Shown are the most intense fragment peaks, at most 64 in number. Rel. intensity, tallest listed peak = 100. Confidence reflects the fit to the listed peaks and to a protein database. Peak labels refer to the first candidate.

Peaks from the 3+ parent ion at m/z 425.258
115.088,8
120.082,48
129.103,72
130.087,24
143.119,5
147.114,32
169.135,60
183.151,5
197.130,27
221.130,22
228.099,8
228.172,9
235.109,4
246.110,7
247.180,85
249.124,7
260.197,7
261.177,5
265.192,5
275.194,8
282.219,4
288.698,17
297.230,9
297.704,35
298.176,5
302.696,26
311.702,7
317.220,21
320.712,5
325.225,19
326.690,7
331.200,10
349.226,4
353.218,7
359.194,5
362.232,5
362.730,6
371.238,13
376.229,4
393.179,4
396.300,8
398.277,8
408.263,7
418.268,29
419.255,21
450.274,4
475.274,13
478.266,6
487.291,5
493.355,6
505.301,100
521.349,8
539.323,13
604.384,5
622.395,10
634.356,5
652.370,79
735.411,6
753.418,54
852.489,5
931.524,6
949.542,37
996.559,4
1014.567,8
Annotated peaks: 505.30 (y5) | 652.37 (y6) | 129.10 (y1-H2O) | 169.14 (a2) | 753.42 (y7) | 120.08 (imm. F) | 949.54 (y9) | 147.11 (y1) | 418.27 (y4) | 197.13 (b2) | 302.70 (b6-H2O++) | 130.09 (y1-NH3) | 221.13 (internal TF-CO) | 419.26 (p-H2O+++) | 317.22 (y3) | 325.23 (b3) | 539.32 (y10++) | 475.27 (y9++) | 622.40 (b6) | 228.17 (internal VK) | 297.23 (a3) | 1014.57 (b10) | 521.35 (b5) | 228.10 (internal STG-H2O) | 326.69 (y6++) | 311.70 (b6++) | 249.12 (internal TF) | 260.20 (y2) | 246.11 (internal STG) | 931.52 (y9-H2O) | 735.41 (y7-H2O) | 493.36 (a5) | 487.29 (y5-H2O) | 634.36 (y6-H2O) | 359.19 (internal STGI) | 852.49 (y8) | 298.18 (internal PVT) | 604.38 (b6-H2O) | 261.18 (b5++) | 376.23 (b7-H2O++) | 235.11 (internal FS) | 393.18 (internal FSTG) | 996.56 (b10-H2O)
Plausible peptides:
1) PVKPVTFSTGIK: almost certain, 99%
Intensity explained: 77%
Bond coverage: 10 of 11
From protein: CDK-activating kinase assembly factor MAT1 (MNAT1, P51948)
Residues: 217-228
Organism: Homo sapiens
Precursor neutral mass: 1272.752 Da

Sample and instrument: Species of origin: Homo sapiens. Peptides were produced with trypsin as the protease. Fragmentation mode: HCD.